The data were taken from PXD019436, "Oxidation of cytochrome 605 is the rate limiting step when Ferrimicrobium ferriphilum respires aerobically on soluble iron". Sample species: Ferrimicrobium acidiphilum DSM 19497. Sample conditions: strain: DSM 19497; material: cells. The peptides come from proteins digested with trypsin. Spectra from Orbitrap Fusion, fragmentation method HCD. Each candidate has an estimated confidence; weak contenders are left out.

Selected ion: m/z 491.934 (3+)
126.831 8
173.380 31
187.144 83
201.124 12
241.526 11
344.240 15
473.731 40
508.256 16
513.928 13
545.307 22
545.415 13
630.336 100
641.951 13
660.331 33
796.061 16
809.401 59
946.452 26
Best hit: TISLLHGMLGFQ[Deamidated]R
Probability correct: 0.85
Not ruled out: something unlisted (confidence 0.15)
Modified residues: deamidation on Q12
Calculated mass: 1472.7810 Da
Share of listed intensity explained: 66%
Backbone bonds with an ion: 4 of 12
Protein match: Uncharacterized protein (FEAC_20050, A0A0D8FSM5)
Protein's organism: Ferrimicrobium acidiphilum
Neutral mass: 1472.780 Da
Residues whose order the peaks leave open: T1-I2, S3-L5, G7-L9, G10-R13
Marked peaks:
508.256 y4
809.401 y7
946.452 y8
473.731 y8^2+
630.336 y11^2+
187.144 a2
201.124 int(IS)